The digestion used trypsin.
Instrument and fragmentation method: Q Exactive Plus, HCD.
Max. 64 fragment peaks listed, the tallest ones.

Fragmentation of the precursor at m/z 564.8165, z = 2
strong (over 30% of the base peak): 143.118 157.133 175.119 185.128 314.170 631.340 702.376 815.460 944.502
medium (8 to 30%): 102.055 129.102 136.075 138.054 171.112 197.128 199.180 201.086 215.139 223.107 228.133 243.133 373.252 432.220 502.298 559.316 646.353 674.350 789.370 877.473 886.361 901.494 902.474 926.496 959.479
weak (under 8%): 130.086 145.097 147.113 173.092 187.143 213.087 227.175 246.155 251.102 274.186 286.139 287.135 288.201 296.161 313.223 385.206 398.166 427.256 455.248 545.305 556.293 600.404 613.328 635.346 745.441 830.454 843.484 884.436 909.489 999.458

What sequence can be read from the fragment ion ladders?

At charge 2+, a precursor m/z of 564.8165 gives a neutral mass of 1127.618 Da.

In the y series, reading runs from the C-terminus and begins at water plus a proton (19.018):
y1 175.119: +156.101 = R
y2 274.186: +99.067 = V
y3 373.252: +99.066 = V
y4 502.298: +129.046 = E
y5 631.340: +129.042 = E
y6 702.376: +71.036 = A
y7 815.460: +113.084 = L/I
y8 944.502: +129.042 = E
Step from the final y ion to the whole peptide (MH+): 184.12 = a gap (could be A + L/I, in either order)

From the N-terminus, the b series, with one proton (1.007) as its origin:
b2 185.128: +184.121 = a gap (could be A + L/I, in either order)
b3 314.170: +129.042 = E
b4 427.256: +113.086 = L/I

Combined: {184.121}ELAEEVVR. These steps give only the mass of each gap. Leu and Ile weigh the same, so both are written L.

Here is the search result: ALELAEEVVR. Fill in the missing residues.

184.121 = AL (calculated 184.121)
Peptide mass: 1127.619 Da (calculated).

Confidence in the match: 0.99
Fragment annotation: {"175.119": "y1+", "274.186": "y2+", "373.252": "y3+", "502.298": "y4+", "631.340": "y5+", "702.376": "y6+", "815.460": "y7+", "944.502": "y8+", "185.128": "b2+", "314.170": "b3+", "427.256": "b4+", "613.328": "y5-H2O+", "926.496": "y8-H2O+", "296.161": "b3-H2O+", "157.133": "a2+", "173.092": "int(AE-CO)", "201.086": "int(AE)", "215.139": "int(LE-CO)", "243.133": "int(LE)", "102.055": "imm(E)"}